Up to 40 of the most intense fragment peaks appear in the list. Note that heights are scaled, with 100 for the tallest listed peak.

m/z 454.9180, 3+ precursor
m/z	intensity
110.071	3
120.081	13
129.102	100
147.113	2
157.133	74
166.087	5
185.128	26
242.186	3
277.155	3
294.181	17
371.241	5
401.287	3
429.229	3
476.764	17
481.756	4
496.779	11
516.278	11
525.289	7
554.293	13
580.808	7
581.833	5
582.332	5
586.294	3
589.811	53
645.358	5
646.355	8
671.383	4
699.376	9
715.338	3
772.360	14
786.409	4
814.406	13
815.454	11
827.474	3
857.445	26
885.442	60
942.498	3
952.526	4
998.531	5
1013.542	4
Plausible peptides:
  ALADAARETGLKF | almost certain
PTMs: none | Formula: C60H99N17O19 | Monoisotopic mass: 1361.7303 Da | Error: +1.4 ppm | Cleavages seen: 6 of 12 | From protein: Large ribosomal subunit protein uL18 (rplR, B2UQM6) | Measured neutral mass: 1361.732 Da
Peaks accounted for: Imm-F (120.081), a2 (157.133), y1 (166.087), b2 (185.128), internal LK (242.186), y2-NH3 (277.155), y2 (294.181), y9 2+ (496.779), y10 2+ (554.293), y11-H2O 2+ (580.808), y11 2+ (589.811), y12 2+ (646.355)

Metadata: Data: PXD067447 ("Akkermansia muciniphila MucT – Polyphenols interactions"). This one is from Akkermansia muciniphila ATCC BAA-835. Sample conditions: strain: MucT (ATCC BAA-835); material: cells; medium: basal medium; treatment: vehicle control; time: 12 h. Digestion protease: trypsin. Mass spectrometer Orbitrap Exploris 480, fragmentation HCD.